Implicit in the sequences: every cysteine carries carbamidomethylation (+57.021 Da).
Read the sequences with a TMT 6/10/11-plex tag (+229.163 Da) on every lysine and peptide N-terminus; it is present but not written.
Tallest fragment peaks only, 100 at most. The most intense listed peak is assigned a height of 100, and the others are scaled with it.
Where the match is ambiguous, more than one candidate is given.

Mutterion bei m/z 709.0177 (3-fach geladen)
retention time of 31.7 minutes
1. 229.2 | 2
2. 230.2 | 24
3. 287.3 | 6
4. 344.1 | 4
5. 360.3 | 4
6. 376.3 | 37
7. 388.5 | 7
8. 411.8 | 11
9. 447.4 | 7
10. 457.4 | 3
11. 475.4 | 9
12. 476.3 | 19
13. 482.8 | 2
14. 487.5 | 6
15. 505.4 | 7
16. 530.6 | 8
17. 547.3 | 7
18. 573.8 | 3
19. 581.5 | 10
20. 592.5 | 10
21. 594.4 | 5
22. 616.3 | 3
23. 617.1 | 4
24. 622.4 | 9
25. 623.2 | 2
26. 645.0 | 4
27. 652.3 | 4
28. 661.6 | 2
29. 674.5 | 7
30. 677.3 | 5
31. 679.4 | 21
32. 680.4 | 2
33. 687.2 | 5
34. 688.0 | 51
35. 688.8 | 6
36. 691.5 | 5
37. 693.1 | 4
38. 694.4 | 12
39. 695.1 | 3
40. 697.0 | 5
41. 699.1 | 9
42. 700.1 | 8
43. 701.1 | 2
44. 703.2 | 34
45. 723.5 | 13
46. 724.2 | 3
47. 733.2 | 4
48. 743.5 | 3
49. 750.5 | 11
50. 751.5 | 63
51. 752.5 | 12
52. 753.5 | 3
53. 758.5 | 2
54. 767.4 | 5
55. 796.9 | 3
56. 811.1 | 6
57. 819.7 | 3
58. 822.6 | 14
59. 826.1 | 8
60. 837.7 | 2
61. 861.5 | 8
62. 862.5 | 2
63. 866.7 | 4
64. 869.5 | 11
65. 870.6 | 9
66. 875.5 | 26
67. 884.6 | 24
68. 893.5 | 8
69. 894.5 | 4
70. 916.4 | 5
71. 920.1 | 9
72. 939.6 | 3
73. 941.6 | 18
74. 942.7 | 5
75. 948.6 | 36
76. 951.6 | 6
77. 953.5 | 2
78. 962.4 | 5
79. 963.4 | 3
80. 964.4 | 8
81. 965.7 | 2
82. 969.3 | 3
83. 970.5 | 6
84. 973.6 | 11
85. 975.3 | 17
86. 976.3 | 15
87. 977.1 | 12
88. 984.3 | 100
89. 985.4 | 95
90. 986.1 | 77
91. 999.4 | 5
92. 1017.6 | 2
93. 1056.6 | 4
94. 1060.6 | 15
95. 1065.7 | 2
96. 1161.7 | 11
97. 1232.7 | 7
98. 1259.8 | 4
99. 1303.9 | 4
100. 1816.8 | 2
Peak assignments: -
Best hit: no peptide assigned
Neutral mass: 2124.031 Da

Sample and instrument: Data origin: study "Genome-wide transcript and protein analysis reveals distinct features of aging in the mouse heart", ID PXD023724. The material is from Mus musculus. Enzymatic digestion was performed using trypsin. Acquired on Orbitrap Fusion with CID. Fragments were measured at unit resolution, so match them within 0.5 m/z.